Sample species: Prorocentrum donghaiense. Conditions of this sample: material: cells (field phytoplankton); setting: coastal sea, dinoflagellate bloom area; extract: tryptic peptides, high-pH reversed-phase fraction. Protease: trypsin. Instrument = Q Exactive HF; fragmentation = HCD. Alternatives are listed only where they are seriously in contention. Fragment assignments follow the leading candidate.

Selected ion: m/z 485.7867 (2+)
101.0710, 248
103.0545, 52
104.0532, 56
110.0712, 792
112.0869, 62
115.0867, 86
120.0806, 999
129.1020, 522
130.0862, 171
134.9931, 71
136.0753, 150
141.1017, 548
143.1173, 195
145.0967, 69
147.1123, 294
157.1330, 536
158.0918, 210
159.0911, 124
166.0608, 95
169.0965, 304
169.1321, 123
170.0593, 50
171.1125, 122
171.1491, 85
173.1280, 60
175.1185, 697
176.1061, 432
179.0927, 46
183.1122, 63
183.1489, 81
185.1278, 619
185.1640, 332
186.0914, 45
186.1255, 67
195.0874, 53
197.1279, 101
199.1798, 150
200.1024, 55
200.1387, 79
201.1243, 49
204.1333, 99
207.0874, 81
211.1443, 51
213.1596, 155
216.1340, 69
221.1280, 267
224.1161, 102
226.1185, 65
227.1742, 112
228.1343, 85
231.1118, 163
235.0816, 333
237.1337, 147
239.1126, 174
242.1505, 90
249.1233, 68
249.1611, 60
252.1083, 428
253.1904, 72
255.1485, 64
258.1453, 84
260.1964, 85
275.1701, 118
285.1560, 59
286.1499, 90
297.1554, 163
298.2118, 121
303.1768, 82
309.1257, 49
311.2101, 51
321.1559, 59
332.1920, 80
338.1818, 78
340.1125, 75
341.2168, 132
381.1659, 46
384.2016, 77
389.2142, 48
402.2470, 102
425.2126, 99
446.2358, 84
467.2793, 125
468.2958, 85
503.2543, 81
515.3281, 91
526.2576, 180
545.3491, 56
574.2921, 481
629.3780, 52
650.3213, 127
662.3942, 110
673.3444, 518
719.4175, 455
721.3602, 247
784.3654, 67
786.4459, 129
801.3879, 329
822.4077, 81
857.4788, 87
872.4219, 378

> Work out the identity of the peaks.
[(147.1123, "y1 +K"), (204.1333, "y2 +G"), (275.1701, "y3 +A"), (332.1920, "y4 +G"), (446.2358, "y5 +N"), (574.2921, "y7 +GA"), (786.4459, "y9 +IV"), (857.4788, "y10 +A"), (185.1278, "b2 +IA"), (298.2118, "b3 +I"), (129.1020, "y1-H2O"), (130.0862, "y1-NH3"), (258.1453, "y3-NH3"), (157.1330, "a2")]

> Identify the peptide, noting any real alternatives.
IAIVGANGAGK
Confidence in the match: secure, 99%

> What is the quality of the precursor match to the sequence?
Using the theoretical m/z of 485.7876, one obtains an error of -1.9 ppm.

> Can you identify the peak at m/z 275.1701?
The signal at m/z 275.1701 is annotated y3: the last 3 residues (AGK), charge 1+.

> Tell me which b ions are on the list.
b2 and b3.

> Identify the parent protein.
ABC transporter domain-containing protein (PCOR1329_LOCUS79153, A0ABN9XRH1, Prorocentrum cordatum), residues 679 to 689.